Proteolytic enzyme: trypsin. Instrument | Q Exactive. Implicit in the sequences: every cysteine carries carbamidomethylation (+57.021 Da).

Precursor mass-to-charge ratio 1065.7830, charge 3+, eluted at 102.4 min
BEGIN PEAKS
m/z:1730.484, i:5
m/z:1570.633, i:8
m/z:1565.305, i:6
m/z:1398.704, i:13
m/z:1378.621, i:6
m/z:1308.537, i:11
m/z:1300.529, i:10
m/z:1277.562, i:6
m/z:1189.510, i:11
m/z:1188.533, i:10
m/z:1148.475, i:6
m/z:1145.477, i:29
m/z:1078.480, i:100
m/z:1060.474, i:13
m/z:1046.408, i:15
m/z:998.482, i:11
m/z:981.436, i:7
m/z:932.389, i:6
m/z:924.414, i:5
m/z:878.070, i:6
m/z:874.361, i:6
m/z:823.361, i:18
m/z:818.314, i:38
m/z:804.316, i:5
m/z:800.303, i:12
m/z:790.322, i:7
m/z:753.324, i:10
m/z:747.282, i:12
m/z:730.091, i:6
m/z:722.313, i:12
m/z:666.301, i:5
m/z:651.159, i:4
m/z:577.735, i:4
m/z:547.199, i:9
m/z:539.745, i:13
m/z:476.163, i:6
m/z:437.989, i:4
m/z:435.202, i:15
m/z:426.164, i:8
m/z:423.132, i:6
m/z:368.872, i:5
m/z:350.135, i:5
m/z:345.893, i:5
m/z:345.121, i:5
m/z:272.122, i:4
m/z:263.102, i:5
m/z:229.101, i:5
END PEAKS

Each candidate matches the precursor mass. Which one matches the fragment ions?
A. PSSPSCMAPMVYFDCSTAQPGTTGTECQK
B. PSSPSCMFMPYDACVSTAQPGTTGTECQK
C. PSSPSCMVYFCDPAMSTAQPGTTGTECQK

(A)
Matching the b and y ions to the spectrum gives 17 for A, 11 for B and 11 for C.

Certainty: 0.99
Assignments: 1078.48 y10 | 818.31 b8 | 1145.48 b11 | 823.36 y7 | 435.20 y3 | 1046.41 b10 | 539.75 y10++ | 1060.47 y10-H2O | 722.31 y6 | 747.28 b7 | 800.30 b8-H2O | 1189.51 y21++ | 1308.54 b12 | 1188.53 y11-H2O | 753.32 PMVYFD internal | 547.20 PSCMA internal | 1570.63 b14 | 426.16 YFD internal | 981.44 y9 | 790.32 a8 | 1378.62 y13 | 423.13 FDC internal | 476.16 PSCM internal | 1277.56 y12 | 345.12 PSC internal | 924.41 y8 | 229.10 PM internal | 263.10 FD internal | 272.12 b3